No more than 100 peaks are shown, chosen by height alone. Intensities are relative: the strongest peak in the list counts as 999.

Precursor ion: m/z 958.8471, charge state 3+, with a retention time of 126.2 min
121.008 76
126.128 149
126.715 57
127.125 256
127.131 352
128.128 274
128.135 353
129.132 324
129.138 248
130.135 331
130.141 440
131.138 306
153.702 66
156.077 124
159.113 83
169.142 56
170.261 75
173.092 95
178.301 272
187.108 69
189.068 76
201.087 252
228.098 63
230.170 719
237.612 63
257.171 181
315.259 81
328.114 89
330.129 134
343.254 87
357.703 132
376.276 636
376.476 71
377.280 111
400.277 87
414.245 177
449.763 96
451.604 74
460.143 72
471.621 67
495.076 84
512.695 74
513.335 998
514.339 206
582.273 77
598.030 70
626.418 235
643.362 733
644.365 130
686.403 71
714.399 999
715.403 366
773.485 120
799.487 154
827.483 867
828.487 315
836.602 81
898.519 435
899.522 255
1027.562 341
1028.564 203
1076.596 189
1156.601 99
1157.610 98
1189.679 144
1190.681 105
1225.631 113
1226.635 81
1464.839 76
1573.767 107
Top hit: [TMT6plex]-LGAGDAIAEESVDDIISSEFIHK[TMT6plex] - 0.99
Molecular formula: C121[13C]8H206N28[15N]2O43; Precursor mass error: +4.5 ppm; Matched intensity: 85%; Backbone bonds with an ion: 14 of 22; Protein match: Mitoguardin 1 (Miga1, Q4QQM5); Taxon: Mus musculus; Order not shown by the fragments: A3-D5, S11-I15, S17-E19
Explained peaks: y1 +K[TMT6plex] at 376.276 | y2 +H at 513.335 | y2++ at 257.171 | y3 +I at 626.418 | y4 +F at 773.485 | y7 +SSE at 1076.596 | y8 +I at 1189.679 | b1 +[TMT6plex]-L at 343.254 | b2 +G at 400.277 | b5 +AGD at 643.362 | b6 +A at 714.399 | b7 +I at 827.483 | b8 +A at 898.519 | b9 +E at 1027.562 | b10 +E at 1156.601 | b11-H2O at 1225.631 | a1 at 315.259 | a6 at 686.403 | a7 at 799.487 | SV-CO internal at 159.113 | AE-CO internal at 173.092 | SV internal at 187.108 | AE internal at 201.087 | AEE internal at 330.129 | whole tag at 230.170 | tag reporter at 126.128 | tag reporter at 127.125 | tag reporter at 127.131 | tag reporter at 128.128 | tag reporter at 128.135 | tag reporter at 129.132 | tag reporter at 129.138 | tag reporter at 130.135 | tag reporter at 130.141 | tag reporter at 131.138 | y1 isotope at 377.280 | y2 isotope at 514.339 | b5 isotope at 644.365 | b6 isotope at 715.403 | b7 isotope at 828.487 | b8 isotope at 899.522 | b9 isotope at 1028.564 | b10 isotope at 1157.610 | y8 isotope at 1190.681 | b11-H2O isotope at 1226.635

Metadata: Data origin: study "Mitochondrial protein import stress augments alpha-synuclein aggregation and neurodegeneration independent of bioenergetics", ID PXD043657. The specimen is from Mus musculus. Experimental condition: material: spinal cord, Triton X-100 insoluble fraction; extract: 0.5% Triton X-100 insoluble fraction. The proteins had been digested by trypsin. The spectra were recorded on Orbitrap Fusion Lumos.